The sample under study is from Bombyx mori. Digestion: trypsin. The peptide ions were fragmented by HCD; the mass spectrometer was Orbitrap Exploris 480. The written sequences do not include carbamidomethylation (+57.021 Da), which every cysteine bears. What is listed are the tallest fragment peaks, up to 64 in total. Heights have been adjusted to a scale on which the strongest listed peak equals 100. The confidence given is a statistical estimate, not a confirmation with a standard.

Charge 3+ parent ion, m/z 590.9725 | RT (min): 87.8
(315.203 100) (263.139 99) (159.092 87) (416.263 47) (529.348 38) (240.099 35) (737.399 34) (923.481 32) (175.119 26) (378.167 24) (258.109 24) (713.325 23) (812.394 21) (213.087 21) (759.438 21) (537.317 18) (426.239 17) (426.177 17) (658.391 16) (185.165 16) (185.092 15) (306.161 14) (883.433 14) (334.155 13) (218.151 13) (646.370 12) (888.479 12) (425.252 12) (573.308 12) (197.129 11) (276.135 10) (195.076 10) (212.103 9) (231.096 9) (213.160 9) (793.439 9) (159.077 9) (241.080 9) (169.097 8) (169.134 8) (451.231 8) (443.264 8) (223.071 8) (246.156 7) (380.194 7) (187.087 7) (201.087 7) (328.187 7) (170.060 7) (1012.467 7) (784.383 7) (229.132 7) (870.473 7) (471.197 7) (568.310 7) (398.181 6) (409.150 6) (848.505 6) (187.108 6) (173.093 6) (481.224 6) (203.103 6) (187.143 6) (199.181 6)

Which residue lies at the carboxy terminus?
Arginine, symbol R.

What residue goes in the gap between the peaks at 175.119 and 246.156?
The spacing comes out at 71.037. That corresponds to alanine (A), residue mass 71.037.

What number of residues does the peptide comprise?
A total of 16 residues.

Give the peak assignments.
* 175.119 = y1
* 229.132 = y2-NH3
* 246.156 = y2
* 380.194 = b3
* 416.263 = y4
* 451.231 = b4
* 471.197 = internal HAFD
* 529.348 = y5
* 658.391 = y6
* 713.325 = b6
* 759.438 = y7
* 812.394 = b7
* 870.473 = y8-H2O
* 883.433 = b8
* 888.479 = y8
* 1012.467 = b9

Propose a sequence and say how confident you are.
LEHAFDVAETELGIAR
Chance of being right: 99%
Likely co-fragmented peptide: EQWFFQPAK (2+, m/z 590.79): y2 218.151, b2 258.109, y3 315.203, y4 443.264, y6 737.399, y7 923.481